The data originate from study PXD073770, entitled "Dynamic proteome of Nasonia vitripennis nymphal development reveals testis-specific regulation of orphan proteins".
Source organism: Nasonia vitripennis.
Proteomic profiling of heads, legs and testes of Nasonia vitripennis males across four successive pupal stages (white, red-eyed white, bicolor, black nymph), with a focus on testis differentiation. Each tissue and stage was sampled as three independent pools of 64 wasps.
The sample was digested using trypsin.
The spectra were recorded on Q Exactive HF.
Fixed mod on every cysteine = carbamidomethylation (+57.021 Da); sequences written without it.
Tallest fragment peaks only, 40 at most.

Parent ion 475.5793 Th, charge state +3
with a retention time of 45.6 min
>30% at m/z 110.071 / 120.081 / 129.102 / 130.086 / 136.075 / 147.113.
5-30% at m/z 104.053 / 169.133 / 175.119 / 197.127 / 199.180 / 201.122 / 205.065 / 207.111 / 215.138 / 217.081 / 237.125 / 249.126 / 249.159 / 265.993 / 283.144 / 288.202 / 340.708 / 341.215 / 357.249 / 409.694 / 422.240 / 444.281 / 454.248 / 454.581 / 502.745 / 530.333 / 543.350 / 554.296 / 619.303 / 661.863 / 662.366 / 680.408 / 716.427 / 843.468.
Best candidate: M[Oxidation]GLTYYHVSPLK
Estimated confidence: 99%
Modifications: oxidation on M1
Chemical formula: C66H101N15O18S
Error: -0.6 ppm
Explained intensity: 58%
Cleavages seen: 8 of 11
Measured neutral mass: 1423.716 Da
Residues whose order the peaks leave open: M1-G2, T4-Y5, P10-L11
Assignments:
* 136.075 = imm Y
* 129.102 = y1-H2O
* 147.113 = y1
* 110.071 = imm H
* 130.086 = y1-NH3
* 444.281 = y4
* 543.350 = y5
* 357.249 = y3
* 843.468 = y7
* 554.296 = y9^2
* 454.581 = precursor-CH4SO^3 iso1
* 340.708 = y6^2
* 680.408 = y6
* 454.248 = precursor-CH4SO^3
* 215.138 = LT internal
* 205.065 = b2
* 197.127 = LT-H2O internal
* 422.240 = y7^2
* 104.053 = imm M